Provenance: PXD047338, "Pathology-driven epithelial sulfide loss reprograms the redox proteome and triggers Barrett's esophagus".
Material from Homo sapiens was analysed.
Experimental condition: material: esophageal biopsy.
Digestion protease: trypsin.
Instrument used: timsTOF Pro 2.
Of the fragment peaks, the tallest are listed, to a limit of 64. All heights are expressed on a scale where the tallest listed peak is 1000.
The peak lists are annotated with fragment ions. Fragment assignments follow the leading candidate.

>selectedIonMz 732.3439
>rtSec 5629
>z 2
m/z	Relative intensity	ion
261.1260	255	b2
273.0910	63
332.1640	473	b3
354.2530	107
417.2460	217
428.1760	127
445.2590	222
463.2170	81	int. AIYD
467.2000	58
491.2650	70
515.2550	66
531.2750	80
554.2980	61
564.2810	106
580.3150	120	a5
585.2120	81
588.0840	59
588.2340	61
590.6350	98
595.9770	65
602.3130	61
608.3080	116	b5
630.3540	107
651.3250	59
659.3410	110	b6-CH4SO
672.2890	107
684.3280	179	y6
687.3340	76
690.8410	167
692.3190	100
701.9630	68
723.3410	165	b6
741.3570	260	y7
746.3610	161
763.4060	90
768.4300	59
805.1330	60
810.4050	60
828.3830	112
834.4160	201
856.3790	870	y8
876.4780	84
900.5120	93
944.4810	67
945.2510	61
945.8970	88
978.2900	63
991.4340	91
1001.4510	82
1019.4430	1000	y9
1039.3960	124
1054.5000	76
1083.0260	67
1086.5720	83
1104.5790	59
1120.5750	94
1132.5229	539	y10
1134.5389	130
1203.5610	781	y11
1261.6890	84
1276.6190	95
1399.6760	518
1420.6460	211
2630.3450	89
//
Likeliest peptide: M(+15.99)LAIYDGFDGFAK
Chance of being right: 99%
PTMs: oxidation on M1 | Molecular formula: C68H98N14O20S | Monoisotopic mass: 1462.6803 Da | Share of listed intensity explained: 48% | Backbone bonds with an ion: 6 of 12 | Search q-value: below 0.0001 | Protein match: ATP-dependent 6-phosphofructokinase, platelet type (PFKP, Q01813) | Residues: 443-455 | Species: Homo sapiens | Observed mass: 1462.673 Da | Order taken from the database: M1-L2, F8-K13